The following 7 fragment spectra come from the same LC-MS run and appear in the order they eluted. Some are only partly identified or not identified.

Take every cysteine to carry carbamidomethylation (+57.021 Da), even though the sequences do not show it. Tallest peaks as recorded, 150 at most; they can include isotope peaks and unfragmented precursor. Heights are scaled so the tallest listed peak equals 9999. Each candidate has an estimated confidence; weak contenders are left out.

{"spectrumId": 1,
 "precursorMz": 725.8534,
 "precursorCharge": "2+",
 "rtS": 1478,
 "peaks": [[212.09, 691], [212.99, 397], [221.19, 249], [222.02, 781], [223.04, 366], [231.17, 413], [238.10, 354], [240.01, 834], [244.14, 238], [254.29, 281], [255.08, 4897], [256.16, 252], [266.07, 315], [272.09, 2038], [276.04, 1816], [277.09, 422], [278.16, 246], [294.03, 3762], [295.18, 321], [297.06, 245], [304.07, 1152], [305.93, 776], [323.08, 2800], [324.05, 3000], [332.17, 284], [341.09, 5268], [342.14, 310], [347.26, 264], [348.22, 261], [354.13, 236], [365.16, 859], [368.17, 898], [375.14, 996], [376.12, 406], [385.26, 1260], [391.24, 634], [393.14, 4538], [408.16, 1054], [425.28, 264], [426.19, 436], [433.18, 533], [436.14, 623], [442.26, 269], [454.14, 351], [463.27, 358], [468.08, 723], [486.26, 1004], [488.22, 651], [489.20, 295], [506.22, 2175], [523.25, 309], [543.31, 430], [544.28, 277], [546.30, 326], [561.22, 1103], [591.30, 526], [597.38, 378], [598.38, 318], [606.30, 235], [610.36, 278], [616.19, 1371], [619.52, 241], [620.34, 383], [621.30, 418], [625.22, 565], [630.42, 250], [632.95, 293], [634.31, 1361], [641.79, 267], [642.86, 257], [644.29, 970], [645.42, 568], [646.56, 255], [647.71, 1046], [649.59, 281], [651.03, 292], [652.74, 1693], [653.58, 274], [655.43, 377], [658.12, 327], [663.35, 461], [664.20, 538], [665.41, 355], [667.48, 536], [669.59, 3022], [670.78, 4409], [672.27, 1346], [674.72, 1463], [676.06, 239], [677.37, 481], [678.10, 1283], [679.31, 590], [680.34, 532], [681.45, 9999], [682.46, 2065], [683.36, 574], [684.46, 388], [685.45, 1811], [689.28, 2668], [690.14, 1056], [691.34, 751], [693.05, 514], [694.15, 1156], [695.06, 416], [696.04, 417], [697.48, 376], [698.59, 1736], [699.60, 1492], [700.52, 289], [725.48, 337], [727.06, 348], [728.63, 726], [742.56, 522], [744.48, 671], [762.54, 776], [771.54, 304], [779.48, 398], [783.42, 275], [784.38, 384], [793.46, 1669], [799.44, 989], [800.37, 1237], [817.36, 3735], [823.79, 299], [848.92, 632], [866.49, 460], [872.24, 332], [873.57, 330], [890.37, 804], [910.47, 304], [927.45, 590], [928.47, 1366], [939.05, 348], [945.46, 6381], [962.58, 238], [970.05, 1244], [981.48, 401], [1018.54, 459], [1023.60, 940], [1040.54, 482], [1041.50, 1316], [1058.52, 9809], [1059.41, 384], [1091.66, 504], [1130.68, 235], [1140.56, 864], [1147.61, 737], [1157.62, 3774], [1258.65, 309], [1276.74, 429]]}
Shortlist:
1) (+27.99)-QHVLQQQQEER [0.85]
Matched intensity: 38% | Observed mass: 1449.692 Da | Residues the ladder does not order: E10-R11
Assignments:
304.07 → y2
433.18 → y3
561.22 → y4
689.28 → y5
817.36 → y6
945.46 → y7
1058.52 → y8
1157.62 → y9
647.71 → y10^2
294.03 → b2
393.14 → b3
506.22 → b4
634.31 → b5
890.37 → b7
1018.54 → b8
1147.61 → b9
672.27 → y5-NH3
799.44 → y6-H2O
800.37 → y6-NH3
927.45 → y7-H2O
928.47 → y7-NH3
1040.54 → y8-H2O
1041.50 → y8-NH3
1140.56 → y9-NH3
276.04 → b2-H2O
375.14 → b3-H2O
488.22 → b4-H2O
1258.65 → b10-H2O
266.07 → a2
365.16 → a3
690.14 → y5 isotope
1059.41 → y8 isotope

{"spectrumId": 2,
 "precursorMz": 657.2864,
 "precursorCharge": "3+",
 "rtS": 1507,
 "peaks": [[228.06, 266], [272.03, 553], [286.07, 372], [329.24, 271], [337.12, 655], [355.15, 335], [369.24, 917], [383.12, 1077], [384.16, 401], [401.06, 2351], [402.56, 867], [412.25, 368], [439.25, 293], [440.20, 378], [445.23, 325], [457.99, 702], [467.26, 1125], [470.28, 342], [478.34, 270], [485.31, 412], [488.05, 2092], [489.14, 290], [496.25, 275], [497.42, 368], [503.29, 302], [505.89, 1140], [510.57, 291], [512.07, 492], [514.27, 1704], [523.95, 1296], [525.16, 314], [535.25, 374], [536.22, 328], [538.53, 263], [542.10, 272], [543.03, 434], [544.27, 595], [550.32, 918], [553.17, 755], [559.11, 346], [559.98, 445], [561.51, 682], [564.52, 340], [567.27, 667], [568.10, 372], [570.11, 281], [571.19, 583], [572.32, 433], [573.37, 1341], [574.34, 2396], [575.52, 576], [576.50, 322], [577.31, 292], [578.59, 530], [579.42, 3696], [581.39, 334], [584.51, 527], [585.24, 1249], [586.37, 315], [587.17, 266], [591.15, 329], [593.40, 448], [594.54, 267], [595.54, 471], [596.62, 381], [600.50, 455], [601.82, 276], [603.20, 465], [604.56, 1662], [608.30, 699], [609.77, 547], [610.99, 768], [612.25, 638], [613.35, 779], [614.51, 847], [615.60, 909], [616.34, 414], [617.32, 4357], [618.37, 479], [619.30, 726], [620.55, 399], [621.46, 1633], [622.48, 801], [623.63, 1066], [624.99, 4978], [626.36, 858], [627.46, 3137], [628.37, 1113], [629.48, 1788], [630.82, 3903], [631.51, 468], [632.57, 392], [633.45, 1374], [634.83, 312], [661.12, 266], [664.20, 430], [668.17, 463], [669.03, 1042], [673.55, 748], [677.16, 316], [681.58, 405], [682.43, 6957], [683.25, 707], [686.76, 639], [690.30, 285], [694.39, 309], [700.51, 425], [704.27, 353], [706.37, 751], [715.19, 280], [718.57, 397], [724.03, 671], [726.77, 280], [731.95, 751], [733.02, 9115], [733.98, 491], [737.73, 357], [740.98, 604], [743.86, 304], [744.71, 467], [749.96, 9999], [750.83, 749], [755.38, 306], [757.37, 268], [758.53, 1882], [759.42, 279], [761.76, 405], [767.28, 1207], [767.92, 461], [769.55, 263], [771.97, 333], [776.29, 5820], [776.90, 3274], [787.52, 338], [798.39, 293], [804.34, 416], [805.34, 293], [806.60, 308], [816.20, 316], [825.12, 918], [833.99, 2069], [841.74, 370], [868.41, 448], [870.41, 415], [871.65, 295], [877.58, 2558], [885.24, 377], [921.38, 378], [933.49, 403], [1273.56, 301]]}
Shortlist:
1) ESSDSTN(+0.98)TTIEDEDAKAR [0.95]
Matched intensity: 30% | Observed mass: 1968.837 Da | Residues the ladder does not order: D12-D14, A15-R18
Assignments:
445.23 → y4
804.34 → y7
933.49 → y8
467.26 → y8^2
523.95 → y9^2
574.34 → y10^2
624.99 → y11^2
682.43 → y12^2
733.02 → y13^2
776.29 → y14^2
833.99 → y15^2
877.58 → y16^2
614.51 → y17^3
401.06 → b4-H2O
488.05 → b5-H2O
489.14 → b5-H2O isotope

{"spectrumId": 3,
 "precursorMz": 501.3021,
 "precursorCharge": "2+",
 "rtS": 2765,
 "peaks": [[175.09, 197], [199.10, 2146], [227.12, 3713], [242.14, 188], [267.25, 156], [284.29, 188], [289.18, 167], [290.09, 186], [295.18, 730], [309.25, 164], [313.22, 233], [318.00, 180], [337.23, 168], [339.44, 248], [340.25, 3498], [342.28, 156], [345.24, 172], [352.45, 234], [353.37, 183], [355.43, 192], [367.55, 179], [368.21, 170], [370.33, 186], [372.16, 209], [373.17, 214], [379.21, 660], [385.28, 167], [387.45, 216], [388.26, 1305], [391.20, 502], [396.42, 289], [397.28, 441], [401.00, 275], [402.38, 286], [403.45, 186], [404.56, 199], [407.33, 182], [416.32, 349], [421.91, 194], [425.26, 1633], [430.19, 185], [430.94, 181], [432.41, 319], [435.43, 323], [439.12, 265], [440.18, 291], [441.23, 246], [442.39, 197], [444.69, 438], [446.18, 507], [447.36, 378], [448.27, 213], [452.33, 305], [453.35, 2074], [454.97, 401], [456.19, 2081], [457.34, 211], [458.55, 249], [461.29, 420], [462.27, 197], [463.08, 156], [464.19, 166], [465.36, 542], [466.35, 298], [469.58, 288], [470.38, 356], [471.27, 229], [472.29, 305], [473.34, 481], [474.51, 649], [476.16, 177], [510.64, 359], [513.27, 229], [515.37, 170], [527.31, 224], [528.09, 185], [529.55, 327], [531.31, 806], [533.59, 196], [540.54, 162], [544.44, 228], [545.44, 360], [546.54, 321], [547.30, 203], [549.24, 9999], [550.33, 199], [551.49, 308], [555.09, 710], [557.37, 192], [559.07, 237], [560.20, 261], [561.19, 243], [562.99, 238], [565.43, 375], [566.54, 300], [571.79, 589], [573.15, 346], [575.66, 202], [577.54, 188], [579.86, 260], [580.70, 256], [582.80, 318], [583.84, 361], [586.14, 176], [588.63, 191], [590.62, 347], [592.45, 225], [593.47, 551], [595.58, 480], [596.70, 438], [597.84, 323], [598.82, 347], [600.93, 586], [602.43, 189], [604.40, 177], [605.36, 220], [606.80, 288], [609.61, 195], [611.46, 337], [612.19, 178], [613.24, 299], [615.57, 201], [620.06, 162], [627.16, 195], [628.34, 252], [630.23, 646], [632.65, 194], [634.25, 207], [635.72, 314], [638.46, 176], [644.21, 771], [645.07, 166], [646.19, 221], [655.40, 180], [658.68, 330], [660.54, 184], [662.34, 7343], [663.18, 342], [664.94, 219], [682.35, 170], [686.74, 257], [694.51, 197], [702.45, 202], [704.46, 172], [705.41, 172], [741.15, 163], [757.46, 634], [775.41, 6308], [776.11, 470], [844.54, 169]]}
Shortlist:
1) LLIIGTTS(+27.99)R [0.55]
2) LLIIGTT(+27.99)SR [0.35]
Same sequence; the site is what is uncertain.
Observed mass: 1000.590 Da
Assignments under the best match:
391.20 → y3
549.24 → y5
662.34 → y6
775.41 → y7
388.26 → y7^2
227.12 → b2
340.25 → b3
453.35 → b4
611.46 → b6
373.17 → y3-H2O
531.31 → y5-H2O
757.46 → y7-H2O
199.10 → a2
425.26 → a4
550.33 → y5 isotope
663.18 → y6 isotope

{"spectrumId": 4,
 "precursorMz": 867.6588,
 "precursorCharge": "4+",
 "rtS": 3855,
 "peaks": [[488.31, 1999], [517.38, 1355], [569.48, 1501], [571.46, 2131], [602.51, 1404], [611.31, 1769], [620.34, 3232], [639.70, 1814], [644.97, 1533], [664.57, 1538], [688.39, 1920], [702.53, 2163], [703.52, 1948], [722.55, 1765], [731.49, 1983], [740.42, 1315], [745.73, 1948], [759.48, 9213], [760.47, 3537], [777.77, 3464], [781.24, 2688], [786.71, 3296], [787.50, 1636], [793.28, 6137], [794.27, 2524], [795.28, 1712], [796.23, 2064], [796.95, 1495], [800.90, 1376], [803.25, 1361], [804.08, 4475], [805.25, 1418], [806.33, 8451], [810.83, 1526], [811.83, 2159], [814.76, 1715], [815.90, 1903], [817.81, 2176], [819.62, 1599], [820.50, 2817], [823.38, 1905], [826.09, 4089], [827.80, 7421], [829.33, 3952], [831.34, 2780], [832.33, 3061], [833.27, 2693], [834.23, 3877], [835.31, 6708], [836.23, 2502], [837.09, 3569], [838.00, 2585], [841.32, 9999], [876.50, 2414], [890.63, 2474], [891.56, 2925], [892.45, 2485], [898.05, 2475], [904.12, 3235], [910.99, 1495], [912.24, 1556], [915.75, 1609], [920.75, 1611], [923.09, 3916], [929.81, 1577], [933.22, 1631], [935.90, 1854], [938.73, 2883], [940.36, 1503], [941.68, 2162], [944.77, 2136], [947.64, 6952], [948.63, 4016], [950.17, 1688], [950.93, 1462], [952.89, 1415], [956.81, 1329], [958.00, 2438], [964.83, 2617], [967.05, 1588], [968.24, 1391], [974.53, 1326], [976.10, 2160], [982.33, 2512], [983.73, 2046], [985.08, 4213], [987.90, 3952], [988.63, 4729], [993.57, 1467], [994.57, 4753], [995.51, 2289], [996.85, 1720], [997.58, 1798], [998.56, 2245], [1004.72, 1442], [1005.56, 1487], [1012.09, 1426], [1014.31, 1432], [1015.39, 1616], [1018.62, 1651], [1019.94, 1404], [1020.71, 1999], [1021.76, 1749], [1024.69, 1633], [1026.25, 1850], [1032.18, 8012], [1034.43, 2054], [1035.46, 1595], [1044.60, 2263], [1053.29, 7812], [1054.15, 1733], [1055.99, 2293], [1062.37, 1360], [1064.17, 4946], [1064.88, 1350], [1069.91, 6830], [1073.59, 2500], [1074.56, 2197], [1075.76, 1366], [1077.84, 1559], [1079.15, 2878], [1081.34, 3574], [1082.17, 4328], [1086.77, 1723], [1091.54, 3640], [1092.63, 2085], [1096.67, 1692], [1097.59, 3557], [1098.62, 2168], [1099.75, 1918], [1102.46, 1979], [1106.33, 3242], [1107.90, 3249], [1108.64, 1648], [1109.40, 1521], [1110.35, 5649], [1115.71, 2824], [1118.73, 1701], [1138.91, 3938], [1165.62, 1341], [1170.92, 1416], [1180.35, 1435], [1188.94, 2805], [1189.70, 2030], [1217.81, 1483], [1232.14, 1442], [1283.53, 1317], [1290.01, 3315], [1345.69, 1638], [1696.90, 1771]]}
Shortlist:
1) KEAESCDCLQGFQLTHSLGGGTGSGMGTLLIS(+27.99)K [0.75]
2) KEAESCDCLQGFQLTHSLGGGTGSGMGT(+27.99)LLISK [0.10]
Same sequence; the site is what is uncertain.
Observed mass: 3466.606 Da
Assignments under the best match:
488.31 → y4
702.53 → y6
759.48 → y7
890.63 → y8
947.64 → y9
1034.43 → y10
1091.54 → y11
958.00 → y20^2
834.23 → b14^2
952.89 → b16^2
1053.29 → b18^2
1081.34 → b19^2
1110.35 → b20^2
1138.91 → b21^2
793.28 → b22^3
1217.81 → b23^2
841.32 → b24^3
1290.01 → b25^2
904.12 → b26^3
923.09 → b27^3
1032.18 → b30^3
1069.91 → b31^3
760.47 → y7 isotope
948.63 → y9 isotope
1035.46 → y10 isotope
1092.63 → y11 isotope

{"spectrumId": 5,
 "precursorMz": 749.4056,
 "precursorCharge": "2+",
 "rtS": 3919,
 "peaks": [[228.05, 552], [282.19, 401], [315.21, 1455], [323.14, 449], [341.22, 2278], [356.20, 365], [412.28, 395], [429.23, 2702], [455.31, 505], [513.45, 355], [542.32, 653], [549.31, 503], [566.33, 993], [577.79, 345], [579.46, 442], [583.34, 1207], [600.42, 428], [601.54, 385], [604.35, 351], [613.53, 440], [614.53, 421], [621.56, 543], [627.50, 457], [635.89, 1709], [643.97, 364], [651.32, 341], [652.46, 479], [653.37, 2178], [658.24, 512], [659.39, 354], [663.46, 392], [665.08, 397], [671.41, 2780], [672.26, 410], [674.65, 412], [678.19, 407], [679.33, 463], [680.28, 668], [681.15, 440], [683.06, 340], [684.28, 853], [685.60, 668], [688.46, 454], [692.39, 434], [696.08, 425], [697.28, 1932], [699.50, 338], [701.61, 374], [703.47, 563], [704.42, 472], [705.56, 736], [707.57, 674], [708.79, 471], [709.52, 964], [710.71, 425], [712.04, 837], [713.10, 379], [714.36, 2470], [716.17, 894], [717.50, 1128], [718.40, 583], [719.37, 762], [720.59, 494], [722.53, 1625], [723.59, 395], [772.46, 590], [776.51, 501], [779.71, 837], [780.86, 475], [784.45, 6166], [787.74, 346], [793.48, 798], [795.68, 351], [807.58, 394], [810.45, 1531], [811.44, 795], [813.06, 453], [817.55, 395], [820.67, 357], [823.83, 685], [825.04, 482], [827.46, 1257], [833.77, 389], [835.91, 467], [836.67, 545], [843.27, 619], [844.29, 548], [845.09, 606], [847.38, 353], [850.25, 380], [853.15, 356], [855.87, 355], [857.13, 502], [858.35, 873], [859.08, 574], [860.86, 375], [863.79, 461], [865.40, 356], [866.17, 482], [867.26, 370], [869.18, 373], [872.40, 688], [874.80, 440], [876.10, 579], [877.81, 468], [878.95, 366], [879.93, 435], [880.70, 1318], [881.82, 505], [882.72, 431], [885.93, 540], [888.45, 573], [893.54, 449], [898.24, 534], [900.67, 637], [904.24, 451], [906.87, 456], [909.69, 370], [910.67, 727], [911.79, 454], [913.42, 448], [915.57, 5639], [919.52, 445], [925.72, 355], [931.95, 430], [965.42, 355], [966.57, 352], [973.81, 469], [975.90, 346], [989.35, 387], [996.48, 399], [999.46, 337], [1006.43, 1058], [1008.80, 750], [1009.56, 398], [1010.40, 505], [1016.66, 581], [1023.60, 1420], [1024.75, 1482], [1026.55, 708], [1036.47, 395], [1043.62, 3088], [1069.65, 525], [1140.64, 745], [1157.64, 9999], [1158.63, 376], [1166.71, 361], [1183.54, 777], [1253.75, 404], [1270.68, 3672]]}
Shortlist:
1) NLINQMLT(+27.99)INPAK [0.90]
Matched intensity: 47% | Observed mass: 1496.797 Da | Residues the ladder does not order: N1-L2, P11-K13
Assignments:
315.21 → y3
429.23 → y4
542.32 → y5
671.41 → y6
784.45 → y7
915.57 → y8
1043.62 → y9
1157.64 → y10
1270.68 → y11
635.89 → y11^2
228.05 → b2
341.22 → b3
455.31 → b4
583.34 → b5
714.36 → b6
827.46 → b7
1069.65 → b9
1183.54 → b10
412.28 → y4-NH3
653.37 → y6-H2O
1026.55 → y9-NH3
566.33 → b5-NH3
697.28 → b6-NH3
810.45 → b7-NH3
672.26 → y6 isotope
811.44 → b7-NH3 isotope
1158.63 → y10 isotope

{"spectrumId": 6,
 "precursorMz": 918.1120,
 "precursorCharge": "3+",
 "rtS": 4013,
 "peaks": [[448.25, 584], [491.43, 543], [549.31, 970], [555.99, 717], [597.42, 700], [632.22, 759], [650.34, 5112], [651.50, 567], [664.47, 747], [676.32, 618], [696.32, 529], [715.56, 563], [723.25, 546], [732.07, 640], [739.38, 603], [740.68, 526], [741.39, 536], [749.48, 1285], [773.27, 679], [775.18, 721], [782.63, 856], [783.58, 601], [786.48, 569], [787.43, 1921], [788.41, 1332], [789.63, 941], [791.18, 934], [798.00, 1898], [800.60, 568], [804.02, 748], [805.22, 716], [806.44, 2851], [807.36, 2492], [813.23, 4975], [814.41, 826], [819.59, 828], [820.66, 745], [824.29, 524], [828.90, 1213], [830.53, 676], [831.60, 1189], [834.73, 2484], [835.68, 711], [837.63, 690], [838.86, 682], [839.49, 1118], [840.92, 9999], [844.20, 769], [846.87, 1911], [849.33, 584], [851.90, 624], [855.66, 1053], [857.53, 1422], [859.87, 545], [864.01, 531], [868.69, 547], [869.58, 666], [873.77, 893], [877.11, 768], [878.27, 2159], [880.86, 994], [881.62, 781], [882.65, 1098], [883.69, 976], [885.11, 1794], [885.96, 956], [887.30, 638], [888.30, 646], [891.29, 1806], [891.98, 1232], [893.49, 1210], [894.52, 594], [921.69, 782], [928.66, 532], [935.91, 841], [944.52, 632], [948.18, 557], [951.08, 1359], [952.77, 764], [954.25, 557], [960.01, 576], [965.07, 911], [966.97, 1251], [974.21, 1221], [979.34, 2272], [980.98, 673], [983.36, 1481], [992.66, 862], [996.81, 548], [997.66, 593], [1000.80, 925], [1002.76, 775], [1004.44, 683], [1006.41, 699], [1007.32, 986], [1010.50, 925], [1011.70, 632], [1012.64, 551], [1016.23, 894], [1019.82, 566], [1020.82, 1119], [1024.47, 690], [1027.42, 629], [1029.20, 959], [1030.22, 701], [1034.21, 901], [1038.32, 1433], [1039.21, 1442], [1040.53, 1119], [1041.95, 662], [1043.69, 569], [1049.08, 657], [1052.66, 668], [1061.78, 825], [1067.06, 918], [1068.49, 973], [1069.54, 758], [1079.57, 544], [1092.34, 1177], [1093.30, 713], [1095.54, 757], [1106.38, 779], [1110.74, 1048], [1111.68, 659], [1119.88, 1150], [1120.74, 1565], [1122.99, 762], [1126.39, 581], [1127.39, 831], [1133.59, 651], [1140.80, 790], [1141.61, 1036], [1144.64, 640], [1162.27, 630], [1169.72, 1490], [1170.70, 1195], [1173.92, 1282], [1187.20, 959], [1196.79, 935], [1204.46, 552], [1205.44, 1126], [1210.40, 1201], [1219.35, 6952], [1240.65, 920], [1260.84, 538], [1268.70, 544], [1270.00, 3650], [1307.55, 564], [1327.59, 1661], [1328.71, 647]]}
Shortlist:
1) LTTPTYGDLNHLVSAT(+27.99)M(+15.99)SGVTTCLR [0.55]
2) LTTPTYGDLNHLVS(+27.99)ATM(+15.99)SGVTTCLR [0.20]
3) LTTPTYGDLNHLVSATM(+15.99)S(+27.99)GVTTCLR [0.10]
Same sequence; the site is what is uncertain.
Observed mass: 2751.314 Da
Assignments under the best match:
448.25 → y3
549.31 → y4
650.34 → y5
749.48 → y6
806.44 → y7
893.49 → y8
1040.53 → y9
1240.65 → y11
1327.59 → y12
1219.35 → y22^2
813.23 → y22^3
1270.00 → y23^2
849.33 → b8
974.21 → b18^2
840.92 → y23-H2O^3
651.50 → y5 isotope
894.52 → y8 isotope
1328.71 → y12 isotope

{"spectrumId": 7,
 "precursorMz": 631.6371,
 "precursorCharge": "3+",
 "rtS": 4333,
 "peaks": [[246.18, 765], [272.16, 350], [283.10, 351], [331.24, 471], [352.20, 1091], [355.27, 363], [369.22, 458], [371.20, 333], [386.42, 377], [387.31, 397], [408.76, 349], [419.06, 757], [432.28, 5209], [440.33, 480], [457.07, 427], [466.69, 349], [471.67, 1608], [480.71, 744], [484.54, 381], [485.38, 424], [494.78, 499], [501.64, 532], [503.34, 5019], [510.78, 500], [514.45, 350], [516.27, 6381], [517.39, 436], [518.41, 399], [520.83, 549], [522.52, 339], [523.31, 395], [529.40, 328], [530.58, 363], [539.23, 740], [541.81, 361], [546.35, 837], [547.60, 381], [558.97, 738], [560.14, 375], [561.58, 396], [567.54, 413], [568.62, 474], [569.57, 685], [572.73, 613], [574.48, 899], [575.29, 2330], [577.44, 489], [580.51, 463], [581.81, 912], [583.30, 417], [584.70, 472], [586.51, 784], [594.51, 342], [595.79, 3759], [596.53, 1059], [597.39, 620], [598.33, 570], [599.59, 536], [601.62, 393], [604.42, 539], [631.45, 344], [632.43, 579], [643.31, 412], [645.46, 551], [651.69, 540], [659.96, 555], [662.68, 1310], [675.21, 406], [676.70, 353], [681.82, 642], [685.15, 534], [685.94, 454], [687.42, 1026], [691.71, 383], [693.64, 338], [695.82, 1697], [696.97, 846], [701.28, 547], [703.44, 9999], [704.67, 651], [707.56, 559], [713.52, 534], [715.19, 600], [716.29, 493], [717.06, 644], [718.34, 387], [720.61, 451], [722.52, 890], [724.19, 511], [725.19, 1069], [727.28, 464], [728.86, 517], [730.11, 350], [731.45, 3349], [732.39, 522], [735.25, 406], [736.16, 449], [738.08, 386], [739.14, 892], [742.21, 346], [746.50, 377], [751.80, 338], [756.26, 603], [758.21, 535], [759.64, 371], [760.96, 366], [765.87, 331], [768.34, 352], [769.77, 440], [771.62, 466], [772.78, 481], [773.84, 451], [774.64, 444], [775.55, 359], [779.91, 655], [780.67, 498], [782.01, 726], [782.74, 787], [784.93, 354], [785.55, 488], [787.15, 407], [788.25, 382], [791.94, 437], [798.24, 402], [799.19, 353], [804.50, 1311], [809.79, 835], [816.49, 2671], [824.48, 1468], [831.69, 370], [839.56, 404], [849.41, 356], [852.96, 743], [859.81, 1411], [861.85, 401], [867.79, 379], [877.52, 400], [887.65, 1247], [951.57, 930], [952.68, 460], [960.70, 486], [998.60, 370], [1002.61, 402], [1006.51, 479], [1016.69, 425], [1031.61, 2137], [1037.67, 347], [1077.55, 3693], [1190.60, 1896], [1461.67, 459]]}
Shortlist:
1) AVCMLS(+27.99)NTTAIAEAWAR [0.35]
2) AVCMLSNT(+27.99)TAIAEAWAR [0.35]
3) AVCMLSNTT(+27.99)AIAEAWAR [0.15]
Same sequence; the site is what is uncertain.
Observed mass: 1891.889 Da
Assignments under the best match:
246.18 → y2
432.28 → y3
503.34 → y4
703.44 → y6
352.20 → y6^2
816.49 → y7
887.65 → y8
331.24 → b3
575.29 → b5
804.50 → b7
1006.51 → b9
1077.55 → b10
1190.60 → b11
595.79 → b11^2
695.82 → b13^2
1461.67 → b14
731.45 → b14^2
824.48 → b15^2
859.81 → b16^2
722.52 → b14-H2O^2

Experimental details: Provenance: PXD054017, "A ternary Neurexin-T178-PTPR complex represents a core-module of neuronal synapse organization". The study's record names Mus musculus and Rattus norvegicus. The sample: material: brain membrane fraction; genotype: NRX3 knockout; treatment: affinity purification with anti-NRX3; method: Orbitrap Elite, CID top10. The protease used was trypsin. Tandem mass spectra were obtained by CID. Expect fragment mass errors of up to 0.5 m/z.